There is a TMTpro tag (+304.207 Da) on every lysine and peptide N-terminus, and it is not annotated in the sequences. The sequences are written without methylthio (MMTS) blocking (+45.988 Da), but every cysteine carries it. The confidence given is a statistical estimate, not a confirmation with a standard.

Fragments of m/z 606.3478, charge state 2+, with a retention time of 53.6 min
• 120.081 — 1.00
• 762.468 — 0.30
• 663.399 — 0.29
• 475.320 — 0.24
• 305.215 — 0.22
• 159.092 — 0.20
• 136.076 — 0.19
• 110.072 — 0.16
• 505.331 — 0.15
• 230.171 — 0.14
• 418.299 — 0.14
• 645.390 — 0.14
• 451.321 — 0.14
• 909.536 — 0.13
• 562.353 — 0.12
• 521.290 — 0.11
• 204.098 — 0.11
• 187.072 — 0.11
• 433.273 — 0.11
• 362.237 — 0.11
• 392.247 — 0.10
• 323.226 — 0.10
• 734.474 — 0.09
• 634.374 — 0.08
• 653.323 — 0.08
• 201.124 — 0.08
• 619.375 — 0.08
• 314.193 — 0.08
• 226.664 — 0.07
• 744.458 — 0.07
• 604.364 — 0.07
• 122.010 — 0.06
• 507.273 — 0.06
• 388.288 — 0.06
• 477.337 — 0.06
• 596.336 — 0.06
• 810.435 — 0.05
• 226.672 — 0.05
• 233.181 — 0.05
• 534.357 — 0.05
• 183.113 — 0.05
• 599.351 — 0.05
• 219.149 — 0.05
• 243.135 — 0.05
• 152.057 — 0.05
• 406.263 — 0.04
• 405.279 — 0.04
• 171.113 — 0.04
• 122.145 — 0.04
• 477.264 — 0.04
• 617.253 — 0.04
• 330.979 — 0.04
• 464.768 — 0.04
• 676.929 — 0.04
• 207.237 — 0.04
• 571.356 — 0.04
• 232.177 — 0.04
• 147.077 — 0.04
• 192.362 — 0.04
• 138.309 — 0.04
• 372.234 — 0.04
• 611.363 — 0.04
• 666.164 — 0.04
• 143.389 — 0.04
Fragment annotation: 204.098 y2 | 418.299 b1 | 475.320 b2 | 562.353 b3 | 663.399 b4 | 762.468 b5 | 909.536 b6 | 187.072 y2-NH3 | 645.390 b4-H2O | 744.458 b5-H2O | 534.357 a3 | 734.474 a5 | 171.113 internal VA | 183.113 internal TV-H2O | 201.124 internal TV | 120.081 Imm-F | 305.215 cleaved tag
Assignment: LGSTVFVAN
Est. probability: 99%
Other candidates: none found
Precursor mass error: -5.9 ppm; Matched intensity: 49%; Bond coverage: 7 of 8

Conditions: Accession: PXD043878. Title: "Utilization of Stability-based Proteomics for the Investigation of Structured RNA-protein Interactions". The analysed material came from Homo sapiens. Sample conditions: strain: LNCaP; material: nuclear lysate. The digest was prepared with trypsin. Instrument = Orbitrap Exploris 480; fragmentation = HCD.